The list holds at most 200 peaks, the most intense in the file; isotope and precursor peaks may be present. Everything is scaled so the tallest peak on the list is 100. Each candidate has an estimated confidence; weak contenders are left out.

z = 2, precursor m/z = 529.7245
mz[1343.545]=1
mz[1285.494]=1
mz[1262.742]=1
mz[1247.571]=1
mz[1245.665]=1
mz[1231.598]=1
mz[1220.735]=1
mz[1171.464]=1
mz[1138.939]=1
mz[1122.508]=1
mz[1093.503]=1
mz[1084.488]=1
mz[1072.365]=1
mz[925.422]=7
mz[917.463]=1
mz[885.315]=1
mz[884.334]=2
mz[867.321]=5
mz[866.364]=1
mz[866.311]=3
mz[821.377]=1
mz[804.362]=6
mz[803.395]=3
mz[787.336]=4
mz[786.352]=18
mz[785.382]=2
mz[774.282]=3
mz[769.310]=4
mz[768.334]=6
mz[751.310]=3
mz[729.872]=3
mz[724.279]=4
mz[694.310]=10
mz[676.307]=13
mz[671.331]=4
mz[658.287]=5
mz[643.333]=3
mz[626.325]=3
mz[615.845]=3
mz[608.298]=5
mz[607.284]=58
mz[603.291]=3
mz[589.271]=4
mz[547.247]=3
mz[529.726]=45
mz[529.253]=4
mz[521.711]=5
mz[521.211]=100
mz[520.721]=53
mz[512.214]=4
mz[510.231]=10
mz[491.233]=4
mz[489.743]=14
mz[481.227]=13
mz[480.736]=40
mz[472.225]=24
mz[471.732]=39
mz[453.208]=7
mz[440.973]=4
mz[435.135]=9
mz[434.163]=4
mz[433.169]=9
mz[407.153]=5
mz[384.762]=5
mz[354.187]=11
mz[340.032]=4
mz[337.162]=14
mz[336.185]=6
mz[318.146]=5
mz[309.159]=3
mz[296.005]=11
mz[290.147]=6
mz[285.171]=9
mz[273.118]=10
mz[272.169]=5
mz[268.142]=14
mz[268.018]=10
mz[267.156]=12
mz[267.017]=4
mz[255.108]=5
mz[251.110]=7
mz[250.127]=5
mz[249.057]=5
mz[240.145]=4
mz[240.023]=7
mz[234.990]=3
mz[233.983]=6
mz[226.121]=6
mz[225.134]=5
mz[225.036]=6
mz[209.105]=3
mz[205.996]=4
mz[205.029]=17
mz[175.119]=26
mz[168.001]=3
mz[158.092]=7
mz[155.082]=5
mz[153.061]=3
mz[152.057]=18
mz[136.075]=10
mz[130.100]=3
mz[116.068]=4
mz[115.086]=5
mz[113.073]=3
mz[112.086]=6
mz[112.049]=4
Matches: {"QRS[Phospho]PGYDR": "99%"}
PTMs: phosphorylation on S3
Error: +0.2 ppm
Explained intensity: 57%
Bond coverage: 6 of 7
Taxon: Arabidopsis thaliana
Assigned peaks:
y1: 175.119
y2: 290.147
y3: 453.208
y4: 510.231
y5: 607.284
y6: 774.282
b2: 285.171
b6: 769.310
b7: 884.334
y1-NH3: 158.092
y2-NH3: 273.118
y5-H2O: 589.271
y6-H3PO4: 676.307
b2-H2O: 267.156
b2-NH3: 268.142
b3-H3PO4: 354.187
b3-NH3: 435.135
b4-H3PO4^2: 226.121
b6-H3PO4: 671.331
b7-H3PO4: 786.352
b7-H2O: 866.311
prec-H3PO4^2: 480.736
prec-H2O^2: 520.721
prec-NH3^2: 521.211
prec^2: 529.726
PG internal: 155.082
PGY internal: 318.146
PGYD internal: 433.169
imm. R-NH3: 112.086
imm. Y: 136.075
prec-NH3^2 iso1: 521.711

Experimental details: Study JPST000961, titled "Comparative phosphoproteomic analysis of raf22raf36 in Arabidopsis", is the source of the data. Organism: Arabidopsis thaliana. Digested with trypsin. Analysis was carried out on TripleTOF 5600.